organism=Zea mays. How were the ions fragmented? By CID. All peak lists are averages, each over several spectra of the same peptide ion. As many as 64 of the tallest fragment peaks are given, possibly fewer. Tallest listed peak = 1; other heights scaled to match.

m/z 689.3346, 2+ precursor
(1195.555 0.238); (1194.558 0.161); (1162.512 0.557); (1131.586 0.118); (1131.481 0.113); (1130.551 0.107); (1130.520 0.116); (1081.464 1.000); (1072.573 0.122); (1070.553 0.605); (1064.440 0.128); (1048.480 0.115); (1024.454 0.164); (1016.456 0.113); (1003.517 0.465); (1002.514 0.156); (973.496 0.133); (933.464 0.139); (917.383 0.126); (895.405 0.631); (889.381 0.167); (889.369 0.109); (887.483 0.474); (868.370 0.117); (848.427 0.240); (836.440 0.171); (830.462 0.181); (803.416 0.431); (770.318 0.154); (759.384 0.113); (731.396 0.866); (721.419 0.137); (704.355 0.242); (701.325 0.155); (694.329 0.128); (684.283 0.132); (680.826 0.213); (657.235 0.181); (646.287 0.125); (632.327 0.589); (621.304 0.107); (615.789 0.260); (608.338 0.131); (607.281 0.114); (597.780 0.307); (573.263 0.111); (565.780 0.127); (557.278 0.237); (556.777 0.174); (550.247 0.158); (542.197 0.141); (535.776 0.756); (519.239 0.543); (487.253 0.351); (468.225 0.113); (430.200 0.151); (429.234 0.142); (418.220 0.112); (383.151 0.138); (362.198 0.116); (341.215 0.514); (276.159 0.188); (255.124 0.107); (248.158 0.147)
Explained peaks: [(248.158, "y2+"), (362.198, "y3+"), (487.253, "y8++"), (535.776, "y9++"), (607.281, "b10-H2O++"), (608.338, "y5+"), (615.789, "y10++"), (657.235, "b5+"), (680.826, "precursor-NH3++"), (721.419, "y6+"), (770.318, "b6+"), (836.440, "y7+"), (889.381, "a7+"), (917.383, "b7+"), (973.496, "y8+"), (1016.456, "b8+"), (1070.553, "y9+")]
Matches:
#1 FC[+57.0215]PHDLFVNTK, probability 99%
Modified residues: carbamidomethylation on C2
Bonds covered: 9 of 10
Residues the ladder does not order: T10-K11